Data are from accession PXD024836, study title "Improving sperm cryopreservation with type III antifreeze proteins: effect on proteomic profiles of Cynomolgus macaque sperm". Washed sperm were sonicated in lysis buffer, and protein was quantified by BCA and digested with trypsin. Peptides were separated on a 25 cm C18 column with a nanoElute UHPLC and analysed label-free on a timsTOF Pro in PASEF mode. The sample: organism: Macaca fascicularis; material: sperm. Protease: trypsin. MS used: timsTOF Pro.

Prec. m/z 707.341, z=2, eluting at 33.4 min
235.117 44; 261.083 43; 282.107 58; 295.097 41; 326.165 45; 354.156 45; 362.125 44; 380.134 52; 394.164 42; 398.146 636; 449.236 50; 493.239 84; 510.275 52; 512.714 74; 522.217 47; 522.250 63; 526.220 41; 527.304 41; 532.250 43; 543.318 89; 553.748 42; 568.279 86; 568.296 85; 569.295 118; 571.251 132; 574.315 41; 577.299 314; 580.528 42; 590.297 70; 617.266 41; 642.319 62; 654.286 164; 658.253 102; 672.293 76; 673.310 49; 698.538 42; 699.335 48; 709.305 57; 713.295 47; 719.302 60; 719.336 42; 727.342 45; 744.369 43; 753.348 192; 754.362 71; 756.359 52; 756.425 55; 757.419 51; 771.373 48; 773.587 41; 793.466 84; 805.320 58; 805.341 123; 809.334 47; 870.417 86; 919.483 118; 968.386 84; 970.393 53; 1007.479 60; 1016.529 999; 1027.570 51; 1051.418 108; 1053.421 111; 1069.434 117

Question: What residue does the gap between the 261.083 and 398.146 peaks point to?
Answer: Delta = 137.063; match: histidine (H) (residue mass 137.059).

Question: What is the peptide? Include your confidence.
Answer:
1. MEHPYFYTVVK | firm, 99%

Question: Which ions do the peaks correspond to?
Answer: 756.425 y6; 919.483 y7; 1016.529 y8; 577.299 y9++; 261.083 b2; 398.146 b3; 658.253 b5; 805.341 b6; 968.386 b7; 1069.434 b8; 568.296 y9-H2O++; 380.134 b3-H2O; 394.164 b6-H2O++; 1051.418 b8-H2O; 526.220 b8-H2O++; 235.117 internal HP; 571.251 internal PYFY; 672.293 internal PYFYT